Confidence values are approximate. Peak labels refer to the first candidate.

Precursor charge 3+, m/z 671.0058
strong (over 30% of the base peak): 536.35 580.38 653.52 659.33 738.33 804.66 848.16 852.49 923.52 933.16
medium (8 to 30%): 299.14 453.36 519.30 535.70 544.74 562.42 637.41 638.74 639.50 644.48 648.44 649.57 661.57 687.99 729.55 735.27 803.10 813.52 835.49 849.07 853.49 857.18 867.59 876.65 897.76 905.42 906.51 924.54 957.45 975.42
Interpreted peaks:
536.35 y4
637.41 y5
852.49 y7
923.52 y8
562.42 y10++
813.52 y16++
857.18 y17++
299.14 b4
975.42 b12
544.74 b13++
580.38 b14++
687.99 b16++
876.65 b19++
933.16 b20++
835.49 y7-NH3
957.45 b12-H2O
729.55 b17-H2O++
803.10 b18-H2O++
867.59 b19-H2O++
738.33 y6 or b17++
853.49 y7 isotope
924.54 y8 isotope
Top hit: AGAVSGTGATDSIANTTFEIK
P(correct): 99%
Molecular formula: C85H139N23O33 | Calculated mass: 2009.9906 Da | Intensity explained: 49% | Bond coverage: 10 of 20

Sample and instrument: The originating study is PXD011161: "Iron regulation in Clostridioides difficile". The sample analysed here came from Clostridioides difficile 050-P50-2011. Sample conditions: material: cells (cytoplasmic proteome); genotype: wild type; treatment: high iron; dose: 15 µM iron; time: exponential growth phase; medium: Clostridium difficile minimal medium (CDMM). For digestion, trypsin was used. Setup: LTQ Orbitrap Elite, CID. Expect fragment mass errors of up to 0.5 m/z.